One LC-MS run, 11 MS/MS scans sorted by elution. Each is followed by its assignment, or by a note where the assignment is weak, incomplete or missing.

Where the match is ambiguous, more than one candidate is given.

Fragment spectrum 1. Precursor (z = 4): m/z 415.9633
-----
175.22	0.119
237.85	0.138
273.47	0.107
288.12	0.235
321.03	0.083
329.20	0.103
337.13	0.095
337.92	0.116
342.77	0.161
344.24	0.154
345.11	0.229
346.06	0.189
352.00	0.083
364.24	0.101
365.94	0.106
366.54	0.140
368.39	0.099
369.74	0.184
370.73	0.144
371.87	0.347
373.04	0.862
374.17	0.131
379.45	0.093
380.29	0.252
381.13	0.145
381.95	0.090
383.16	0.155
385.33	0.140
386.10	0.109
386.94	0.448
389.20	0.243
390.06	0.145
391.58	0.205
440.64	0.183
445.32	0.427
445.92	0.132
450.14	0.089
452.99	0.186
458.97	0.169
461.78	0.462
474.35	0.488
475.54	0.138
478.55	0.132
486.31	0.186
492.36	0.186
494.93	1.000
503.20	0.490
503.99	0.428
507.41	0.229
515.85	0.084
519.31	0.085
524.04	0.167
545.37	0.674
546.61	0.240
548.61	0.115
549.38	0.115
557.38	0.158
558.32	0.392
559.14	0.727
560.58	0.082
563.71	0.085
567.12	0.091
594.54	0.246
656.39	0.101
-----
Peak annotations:
- y1 +R, 175.22
- y2 +I, 288.12
- y3 +W, 474.35
- y4 +A, 545.37
- y6++ +VQ, 386.94
- b7++, 445.32
- b8++ +V, 494.93
- b9+++ +Q, 373.04
- b10++ +A, 594.54
- b4 or b9++, 559.14
- y3 13C, 475.54
Top candidate: NRC(cam)KGTD(cam)VQAWIR (prob. 35%); else NRC(cam)K(cam)GTDVQAWIR (prob. 20%); else (cam)-NRC(cam)KGTDVQAWIR (prob. 15%)
The site of the modification is ambiguous.

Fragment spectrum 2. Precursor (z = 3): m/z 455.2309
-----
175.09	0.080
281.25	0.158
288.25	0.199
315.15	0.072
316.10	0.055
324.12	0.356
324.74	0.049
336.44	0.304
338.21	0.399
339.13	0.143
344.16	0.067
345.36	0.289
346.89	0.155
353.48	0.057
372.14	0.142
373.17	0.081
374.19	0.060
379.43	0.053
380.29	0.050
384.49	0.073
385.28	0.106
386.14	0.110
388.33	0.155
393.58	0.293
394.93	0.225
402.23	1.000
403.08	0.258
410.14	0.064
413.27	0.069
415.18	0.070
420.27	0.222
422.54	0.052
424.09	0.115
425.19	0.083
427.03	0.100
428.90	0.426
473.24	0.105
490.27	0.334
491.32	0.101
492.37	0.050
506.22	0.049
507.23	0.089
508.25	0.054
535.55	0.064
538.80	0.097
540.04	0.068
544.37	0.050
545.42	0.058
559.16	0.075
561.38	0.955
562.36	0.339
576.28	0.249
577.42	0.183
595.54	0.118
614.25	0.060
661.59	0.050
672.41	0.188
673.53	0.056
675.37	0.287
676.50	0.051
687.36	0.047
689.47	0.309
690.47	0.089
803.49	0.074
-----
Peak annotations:
- y1 +R, 175.09
- y2 +I, 288.25
- y4 +C(cam)I, 561.38
- y4++, 281.25
- y5 +K, 689.47
- y5++, 345.36
- b6, 675.37
- b6++, 338.21
- b7 +K, 803.49
- b9++ +C(cam)I, 538.80
- y5-NH3, 672.41
- b3-H2O, 315.15
- b8-H2O++, 473.24
- b7++ or y6++, 402.23
- y10++ or b10++, 595.54
- y4 13C, 562.36
- y5-NH3 13C, 673.53
- b6 13C, 676.50
- y5 13C, 690.47
Top candidate: C(pam)TGNDLKC(cam)IIR (prob. 60%)

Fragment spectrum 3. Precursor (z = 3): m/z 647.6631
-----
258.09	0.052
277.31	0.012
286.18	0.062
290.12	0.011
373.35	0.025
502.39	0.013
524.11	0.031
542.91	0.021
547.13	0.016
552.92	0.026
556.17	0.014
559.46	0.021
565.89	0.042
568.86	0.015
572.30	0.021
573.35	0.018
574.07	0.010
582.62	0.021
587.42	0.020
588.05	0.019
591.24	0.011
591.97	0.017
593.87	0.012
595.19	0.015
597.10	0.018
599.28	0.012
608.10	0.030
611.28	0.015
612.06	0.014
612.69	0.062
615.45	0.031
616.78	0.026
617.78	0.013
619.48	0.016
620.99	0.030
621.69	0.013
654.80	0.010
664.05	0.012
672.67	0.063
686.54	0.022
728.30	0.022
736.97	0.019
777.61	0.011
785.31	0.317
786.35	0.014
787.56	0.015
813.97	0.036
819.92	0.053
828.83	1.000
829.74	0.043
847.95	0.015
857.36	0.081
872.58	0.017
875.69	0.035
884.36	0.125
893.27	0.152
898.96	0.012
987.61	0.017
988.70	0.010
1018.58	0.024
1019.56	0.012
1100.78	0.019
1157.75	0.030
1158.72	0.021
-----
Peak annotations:
- y5, 615.45
- y6 +A, 686.54
- y10++, 587.42
- y12++ +GL, 672.67
- y14++ +PQ, 785.31
- y15++ +S, 828.83
- y15+++, 552.92
- y16++ +E, 893.27
- b2 +(cam)-VE, 286.18
- b3 +S, 373.35
- b16++ or y16-H2O++, 884.36
Top candidate: (cam)-VESPQGLRDDTALNNVR (prob. 65%); else VE(cam)SPQGLRDDTALNNVR (prob. 15%)
The site of the modification is ambiguous.

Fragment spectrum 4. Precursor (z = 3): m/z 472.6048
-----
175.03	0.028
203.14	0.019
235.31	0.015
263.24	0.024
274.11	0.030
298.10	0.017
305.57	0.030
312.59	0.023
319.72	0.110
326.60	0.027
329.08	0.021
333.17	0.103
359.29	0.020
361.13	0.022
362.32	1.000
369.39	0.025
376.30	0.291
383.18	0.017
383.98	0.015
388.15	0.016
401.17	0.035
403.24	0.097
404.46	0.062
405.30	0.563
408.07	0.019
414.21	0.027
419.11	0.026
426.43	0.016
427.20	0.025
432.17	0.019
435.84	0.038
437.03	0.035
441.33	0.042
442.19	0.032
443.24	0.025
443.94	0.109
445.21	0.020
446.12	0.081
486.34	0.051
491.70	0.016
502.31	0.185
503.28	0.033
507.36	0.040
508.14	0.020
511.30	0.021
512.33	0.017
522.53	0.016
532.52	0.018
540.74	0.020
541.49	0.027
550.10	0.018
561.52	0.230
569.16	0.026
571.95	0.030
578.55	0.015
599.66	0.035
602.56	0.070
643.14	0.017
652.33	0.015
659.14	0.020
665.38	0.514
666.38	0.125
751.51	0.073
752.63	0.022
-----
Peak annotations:
- y1 +R, 175.03
- y2 +V, 274.11
- y3 +E, 403.24
- y4 +V, 502.31
- y5 +Y, 665.38
- y5++, 333.17
- y9++, 602.56
- b3 +VLR, 369.39
- b5++ +D(cam)P, 319.72
- b6 +I, 751.51
- b6++, 376.30
- b8++ +YV, 507.36
- b9++ +E, 571.95
- y4 13C, 503.28
- y5 13C, 666.38
- b6 13C, 752.63
Top candidate: VLRD(cam)PIYVEVR (prob. 65%); else (cam)-VLRDPIYVEVR (prob. 5%)
The site of the modification is ambiguous.

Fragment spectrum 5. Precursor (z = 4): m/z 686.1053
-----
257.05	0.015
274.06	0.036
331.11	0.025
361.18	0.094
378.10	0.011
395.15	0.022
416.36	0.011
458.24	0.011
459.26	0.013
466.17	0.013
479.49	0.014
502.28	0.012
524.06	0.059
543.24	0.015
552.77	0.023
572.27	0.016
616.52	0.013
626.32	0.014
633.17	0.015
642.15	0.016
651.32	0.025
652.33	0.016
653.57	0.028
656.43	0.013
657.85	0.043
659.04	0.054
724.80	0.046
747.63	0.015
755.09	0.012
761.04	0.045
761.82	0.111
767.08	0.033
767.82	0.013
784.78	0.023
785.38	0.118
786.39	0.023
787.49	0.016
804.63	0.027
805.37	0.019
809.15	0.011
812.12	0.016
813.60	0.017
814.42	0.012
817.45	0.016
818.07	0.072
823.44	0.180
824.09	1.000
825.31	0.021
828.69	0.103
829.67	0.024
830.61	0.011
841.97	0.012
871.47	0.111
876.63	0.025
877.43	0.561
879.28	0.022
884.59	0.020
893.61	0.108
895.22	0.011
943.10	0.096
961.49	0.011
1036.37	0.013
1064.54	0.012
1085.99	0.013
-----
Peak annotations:
- y15++, 828.69
- y15+++, 552.77
- y21+++, 804.63
- b3 +IC(cam)G, 331.11
- y22+++ or b22+++, 823.44
Top candidate: IC(cam)GLQTK(cam)VESPQGLRDDTALNNVR (prob. 40%); else IC(cam)GLQTKVE(cam)SPQGLRDDTALNNVR (prob. 20%); else IC(cam)GLQTKVESPQGLRD(cam)DTALNNVR (prob. 5%)
The site of the modification is ambiguous.

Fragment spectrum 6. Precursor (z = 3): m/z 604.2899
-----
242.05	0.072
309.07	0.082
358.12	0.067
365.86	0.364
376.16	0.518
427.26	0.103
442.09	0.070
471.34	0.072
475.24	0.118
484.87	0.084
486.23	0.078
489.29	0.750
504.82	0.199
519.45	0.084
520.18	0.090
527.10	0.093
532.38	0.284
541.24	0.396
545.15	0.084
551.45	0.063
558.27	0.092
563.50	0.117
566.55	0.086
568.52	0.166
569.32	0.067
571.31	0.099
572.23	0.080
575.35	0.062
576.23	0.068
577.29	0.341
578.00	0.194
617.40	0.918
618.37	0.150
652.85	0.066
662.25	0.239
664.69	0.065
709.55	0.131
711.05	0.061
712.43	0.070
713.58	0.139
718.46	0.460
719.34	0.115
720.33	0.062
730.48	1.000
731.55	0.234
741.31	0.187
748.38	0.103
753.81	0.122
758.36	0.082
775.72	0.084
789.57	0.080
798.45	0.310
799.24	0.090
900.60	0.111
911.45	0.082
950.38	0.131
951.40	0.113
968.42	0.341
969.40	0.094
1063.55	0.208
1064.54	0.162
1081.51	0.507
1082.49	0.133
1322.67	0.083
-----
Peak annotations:
- y3 +NSR, 376.16
- y4 +I, 489.29
- y5 +Q, 617.40
- y6 +L, 730.48
- y6++, 365.86
- y8 +GI, 900.60
- y9 +Y, 1063.55
- y13++, 741.31
- y14++ +D, 798.45
- b5, 475.24
- b6 +T, 576.23
- b7 +D(cam), 748.38
- b8 +Y, 911.45
- b9 +G, 968.42
- b9++, 484.87
- b10 +I, 1081.51
- b10++, 541.24
- b12 +LQ, 1322.67
- b12++, 662.25
- b13++ +I, 718.46
- b14++ +N, 775.72
- y3-H2O, 358.12
- y4-H2O, 471.34
- y14-H2O++, 789.57
- b6-H2O, 558.27
- b9-H2O, 950.38
- b12-H2O++, 652.85
- b13-H2O++, 709.55
- y9++ or b10-H2O++, 532.38
- y6 13C, 731.55
- b9 13C, 969.40
- y9 13C, 1064.54
- b10 13C, 1082.49
Top candidate: NTDGSTD(cam)YGILQINSR (prob. 90%)

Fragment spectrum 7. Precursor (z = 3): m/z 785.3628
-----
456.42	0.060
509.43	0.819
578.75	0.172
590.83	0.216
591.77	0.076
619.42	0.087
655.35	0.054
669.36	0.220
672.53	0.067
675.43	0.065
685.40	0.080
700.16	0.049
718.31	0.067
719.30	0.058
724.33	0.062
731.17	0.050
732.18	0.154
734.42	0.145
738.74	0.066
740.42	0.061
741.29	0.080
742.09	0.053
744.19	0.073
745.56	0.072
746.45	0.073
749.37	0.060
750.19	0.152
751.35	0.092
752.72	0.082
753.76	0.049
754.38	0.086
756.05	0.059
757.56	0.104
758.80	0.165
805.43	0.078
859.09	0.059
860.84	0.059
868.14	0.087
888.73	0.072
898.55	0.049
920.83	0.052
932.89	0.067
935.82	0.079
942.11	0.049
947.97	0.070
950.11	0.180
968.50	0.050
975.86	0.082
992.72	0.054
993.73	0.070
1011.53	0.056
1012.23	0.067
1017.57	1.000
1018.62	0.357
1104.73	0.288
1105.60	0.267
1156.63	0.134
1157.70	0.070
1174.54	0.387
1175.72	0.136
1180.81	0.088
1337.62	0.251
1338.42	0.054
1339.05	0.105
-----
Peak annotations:
- y4, 456.42
- y5 +Y, 619.42
- y6 +D, 734.42
- y7 +A, 805.43
- y9 +PD, 1017.57
- y9++, 509.43
- y10++ +Y, 590.83
- y11++ +Y, 672.53
- b9, 1011.53
- b10 +Y, 1174.54
- b11 +Y, 1337.62
- b11++, 669.36
- b16++, 950.11
- b19++ +PLV, 1104.73
- b10-H2O++, 578.75
- y9 13C, 1018.62
- b10 13C, 1175.72
- b11 13C, 1338.42
Top candidate: IATD(cam)ESYSSYYPDADYPLVK (prob. 15%); else (cam)-IATDESYSSYYPDADYPLVK (prob. 10%); else IATDE(cam)SYSSYYPDADYPLVK (prob. 10%)
The site of the modification is ambiguous.

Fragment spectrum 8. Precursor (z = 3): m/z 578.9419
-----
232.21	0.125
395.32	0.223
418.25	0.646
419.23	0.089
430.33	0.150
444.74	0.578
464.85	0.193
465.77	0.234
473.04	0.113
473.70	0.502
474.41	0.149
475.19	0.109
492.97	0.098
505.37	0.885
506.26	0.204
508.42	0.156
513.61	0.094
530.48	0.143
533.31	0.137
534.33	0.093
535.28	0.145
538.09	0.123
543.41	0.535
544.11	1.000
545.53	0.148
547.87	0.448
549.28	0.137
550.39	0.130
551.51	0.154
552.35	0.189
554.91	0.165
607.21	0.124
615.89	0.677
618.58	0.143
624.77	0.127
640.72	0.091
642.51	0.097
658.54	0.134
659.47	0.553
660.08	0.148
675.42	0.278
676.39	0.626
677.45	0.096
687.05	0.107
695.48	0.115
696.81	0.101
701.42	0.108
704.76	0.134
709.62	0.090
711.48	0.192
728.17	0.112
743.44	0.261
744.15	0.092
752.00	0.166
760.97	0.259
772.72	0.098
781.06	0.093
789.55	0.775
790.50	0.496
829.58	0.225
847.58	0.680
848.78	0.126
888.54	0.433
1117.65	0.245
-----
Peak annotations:
- y2 +GR, 232.21
- y3 +W, 418.25
- y4 +S, 505.37
- y5 +L, 618.58
- y6 +G, 675.42
- y7 +D, 790.50
- y8 +G, 847.58
- y10++ +LV, 530.48
- b6, 676.39
- b7 +L, 789.55
- b8 +V, 888.54
- b8++, 444.74
- b11 +GDG, 1117.65
- b13++ +LS, 659.47
- b14-H2O++, 743.44
- a5, 549.28
- b9++ or y9++, 473.70
- y15++ or b15++, 781.06
- y3 13C, 419.23
- b6 13C, 677.45
- y8 13C, 848.78
Top candidate: C(pam)SDEAVLVGDGLSWGR (prob. 65%)

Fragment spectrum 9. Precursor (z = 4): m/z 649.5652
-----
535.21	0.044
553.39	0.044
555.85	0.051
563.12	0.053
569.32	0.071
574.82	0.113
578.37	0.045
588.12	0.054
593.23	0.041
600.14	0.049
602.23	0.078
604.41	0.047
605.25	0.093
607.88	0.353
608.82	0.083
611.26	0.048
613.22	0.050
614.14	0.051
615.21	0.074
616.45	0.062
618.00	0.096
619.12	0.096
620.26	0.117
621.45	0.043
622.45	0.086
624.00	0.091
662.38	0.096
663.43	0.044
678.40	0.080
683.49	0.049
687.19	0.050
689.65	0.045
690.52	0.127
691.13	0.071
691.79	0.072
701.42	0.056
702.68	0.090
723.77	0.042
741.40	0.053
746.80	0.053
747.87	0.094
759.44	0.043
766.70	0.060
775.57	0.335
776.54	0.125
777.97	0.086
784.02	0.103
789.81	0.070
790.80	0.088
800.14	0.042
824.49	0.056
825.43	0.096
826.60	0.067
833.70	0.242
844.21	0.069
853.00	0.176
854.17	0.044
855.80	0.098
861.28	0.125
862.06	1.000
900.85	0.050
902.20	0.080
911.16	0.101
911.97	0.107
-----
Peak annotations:
- y11++, 690.52
- y13++ +GL, 775.57
- y15++ +GD, 861.28
- y16++ +V, 911.16
- y16+++, 607.88
- b5, 563.12
- b6 +V, 662.38
- b6 13C, 663.43
Top candidate: C(cam)SDEAVLVGDGLSWGRFGPW(ox)SKR (prob. 10%); else C(cam)SDEAVLVGDGLSW(ox)GRFGPWSKR (prob. 10%); else C(cam)SDEAVLVGDGLSWGRFGP(ox)WSKR (prob. 5%)
The site of the modification is ambiguous.

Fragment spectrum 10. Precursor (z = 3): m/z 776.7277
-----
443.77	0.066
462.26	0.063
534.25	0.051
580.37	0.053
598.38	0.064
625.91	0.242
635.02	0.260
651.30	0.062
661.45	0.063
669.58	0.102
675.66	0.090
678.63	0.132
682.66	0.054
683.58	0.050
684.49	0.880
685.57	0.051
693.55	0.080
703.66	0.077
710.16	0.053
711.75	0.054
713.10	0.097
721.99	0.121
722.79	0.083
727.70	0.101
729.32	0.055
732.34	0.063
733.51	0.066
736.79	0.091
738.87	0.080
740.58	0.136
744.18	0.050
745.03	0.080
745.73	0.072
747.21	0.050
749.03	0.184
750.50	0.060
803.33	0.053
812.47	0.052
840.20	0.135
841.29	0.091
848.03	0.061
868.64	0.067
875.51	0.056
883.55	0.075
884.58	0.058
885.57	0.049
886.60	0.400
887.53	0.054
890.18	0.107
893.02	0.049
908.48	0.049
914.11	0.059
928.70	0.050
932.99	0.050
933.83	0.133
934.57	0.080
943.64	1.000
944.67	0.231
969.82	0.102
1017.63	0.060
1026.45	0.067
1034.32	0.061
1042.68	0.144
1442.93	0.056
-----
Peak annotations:
- y4, 462.26
- y8, 886.60
- y9 +G, 943.64
- y10 +V, 1042.68
- b7, 598.38
- b8 +A, 669.58
- b9 +A, 740.58
- b16++, 693.55
- b17 +G, 1442.93
- b17++, 721.99
- b22++, 969.82
- b23++ +E, 1034.32
- y8-H2O, 868.64
- b7-H2O, 580.37
- b15-H2O++, 635.02
- b16-H2O++, 684.49
- b17-H2O++, 713.10
- y8 13C, 887.53
- y9 13C, 944.67
Top candidate: N(deam)GSPVAAAAATTATTVGPEVVAESR (prob. 80%)

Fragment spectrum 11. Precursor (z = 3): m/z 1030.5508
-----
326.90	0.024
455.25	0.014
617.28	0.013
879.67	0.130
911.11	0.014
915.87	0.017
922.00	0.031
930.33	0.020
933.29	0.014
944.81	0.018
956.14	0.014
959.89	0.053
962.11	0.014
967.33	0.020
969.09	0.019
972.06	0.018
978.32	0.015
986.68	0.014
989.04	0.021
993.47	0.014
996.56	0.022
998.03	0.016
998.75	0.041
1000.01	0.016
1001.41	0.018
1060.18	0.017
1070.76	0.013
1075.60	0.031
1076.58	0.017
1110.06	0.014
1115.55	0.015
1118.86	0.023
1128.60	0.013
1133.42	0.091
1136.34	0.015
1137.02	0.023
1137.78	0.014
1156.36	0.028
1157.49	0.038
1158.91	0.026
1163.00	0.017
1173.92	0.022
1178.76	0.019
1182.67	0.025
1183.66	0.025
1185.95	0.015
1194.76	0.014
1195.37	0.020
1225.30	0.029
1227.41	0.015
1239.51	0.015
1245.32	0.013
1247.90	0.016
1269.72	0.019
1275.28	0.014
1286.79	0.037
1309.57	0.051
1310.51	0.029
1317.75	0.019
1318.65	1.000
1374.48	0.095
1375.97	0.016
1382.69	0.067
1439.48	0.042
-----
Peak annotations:
- y19++, 1075.60
- y20++ +D, 1133.42
- y21++ +V, 1182.67
- y24++ +PSS, 1318.65
- y25++ +Q, 1382.69
- y25+++, 922.00
- y11-H2O, 1286.79
Top candidate: NVLQPSSVDSQTAM(ox)VLVNAIVFKGLWEK (prob. 25%); else NVLQPSSVDSQTAMVLVNAIVFKGLW(ox)EK (prob. 10%)
The site of the modification is ambiguous.

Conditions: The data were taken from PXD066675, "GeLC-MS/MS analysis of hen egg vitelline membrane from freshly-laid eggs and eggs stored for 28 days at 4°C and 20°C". Sample: Gallus gallus. The study asks how the proteome of the hen egg vitelline membrane changes during 28 days of egg storage at 4 °C and at 20 °C. Membranes from freshly laid eggs and from stored eggs were pooled (six pools of four eggs per condition) and analysed by label-free GeLC-MS/MS in technical triplicate. Recorded for this sample: strain: Lohmann Tradition laying hens; material: egg vitelline membrane; time: 28 days storage; treatment: storage at 4 °C. The digest was prepared with trypsin. What were the spectra measured on? LTQ Orbitrap Velos. Fragments were measured at unit resolution, so match them within 0.5 m/z.